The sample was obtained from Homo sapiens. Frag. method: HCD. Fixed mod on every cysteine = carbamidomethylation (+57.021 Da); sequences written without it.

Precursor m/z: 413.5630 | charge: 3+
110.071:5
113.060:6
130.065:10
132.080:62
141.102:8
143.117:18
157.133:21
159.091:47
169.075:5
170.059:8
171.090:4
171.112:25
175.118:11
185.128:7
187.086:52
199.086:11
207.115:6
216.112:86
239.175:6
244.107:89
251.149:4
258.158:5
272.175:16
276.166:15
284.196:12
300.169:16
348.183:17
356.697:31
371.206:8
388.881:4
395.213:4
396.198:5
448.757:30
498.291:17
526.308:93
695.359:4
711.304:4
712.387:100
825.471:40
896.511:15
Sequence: GWVALWLHTR 99%
Molecular formula: C60H87N17O12
Calculated monoisotopic mass: 1237.6720 Da
Precursor error: -3.9 ppm
Species: Homo sapiens
Observed mass: 1237.667 Da
Residues whose order the peaks leave open: G1-W2
Fragment ions:
110.071 → H immonium
143.117 → int VA-CO
157.133 → int AL-CO
159.091 → W immonium
171.112 → int VA
175.118 → y1
185.128 → int AL
207.115 → y3++
216.112 → a2
244.107 → b2
251.149 → int LH
258.158 → y2-H2O
272.175 → int LW-CO
276.166 → y2
284.196 → int VAL
300.169 → int LW
348.183 → y5-NH3++
356.697 → y5++
371.206 → int ALW
395.213 → y3-H2O
396.198 → b4-H2O
448.757 → y7++
498.291 → y8++
526.308 → y4
695.359 → b6-H2O
712.387 → y5
825.471 → y6
896.511 → y7